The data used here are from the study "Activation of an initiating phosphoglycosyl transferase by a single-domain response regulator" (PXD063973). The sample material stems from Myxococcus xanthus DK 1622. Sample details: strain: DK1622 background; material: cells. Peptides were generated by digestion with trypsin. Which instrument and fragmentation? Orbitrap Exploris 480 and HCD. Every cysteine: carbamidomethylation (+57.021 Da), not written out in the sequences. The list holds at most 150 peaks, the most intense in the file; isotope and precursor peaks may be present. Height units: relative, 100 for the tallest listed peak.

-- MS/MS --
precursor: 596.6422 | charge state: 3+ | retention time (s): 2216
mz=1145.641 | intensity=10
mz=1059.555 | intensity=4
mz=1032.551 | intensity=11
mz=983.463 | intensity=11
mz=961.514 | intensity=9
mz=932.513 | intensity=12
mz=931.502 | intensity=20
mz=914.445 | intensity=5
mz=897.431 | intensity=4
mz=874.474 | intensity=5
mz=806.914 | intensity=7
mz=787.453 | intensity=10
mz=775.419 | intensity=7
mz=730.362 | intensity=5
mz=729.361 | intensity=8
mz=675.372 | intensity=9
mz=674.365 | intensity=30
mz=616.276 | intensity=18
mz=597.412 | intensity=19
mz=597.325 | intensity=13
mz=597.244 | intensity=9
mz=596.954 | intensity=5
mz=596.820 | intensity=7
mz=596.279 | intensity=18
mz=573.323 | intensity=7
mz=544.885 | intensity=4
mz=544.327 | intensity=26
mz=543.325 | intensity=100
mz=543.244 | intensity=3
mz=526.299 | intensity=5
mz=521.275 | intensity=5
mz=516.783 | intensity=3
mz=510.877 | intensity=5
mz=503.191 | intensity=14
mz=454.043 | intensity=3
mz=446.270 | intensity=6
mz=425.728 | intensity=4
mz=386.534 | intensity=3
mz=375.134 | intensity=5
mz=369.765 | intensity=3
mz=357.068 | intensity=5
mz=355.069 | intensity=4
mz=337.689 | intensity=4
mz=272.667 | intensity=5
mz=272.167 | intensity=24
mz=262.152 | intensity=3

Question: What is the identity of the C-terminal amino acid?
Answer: R = arginine.

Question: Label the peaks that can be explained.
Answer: y2 (262.152), y5(2+) (272.167), y5(2+) M+1 (272.667), y6(2+) (337.689), b3 (375.134), y4 (446.270), b4 (503.191), y10-H2O(2+) (521.275), y5-NH3 (526.299), y5 (543.325), y5 M+1 (544.327), b5 (616.276), y6 (674.365), y6 M+1 (675.372), b6 (729.361), b6 M+1 (730.362), y7 (787.453), y8 (874.474), b8 (914.445), y9 (931.502), y9 M+1 (932.513), b9-H2O (983.463), y10 (1059.555)

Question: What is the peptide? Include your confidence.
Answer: NMEQILQGSLMPALSR 99%

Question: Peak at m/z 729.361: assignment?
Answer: For m/z 729.361, the assignment is b6: the first 6 residues (NMEQIL), charge 1+.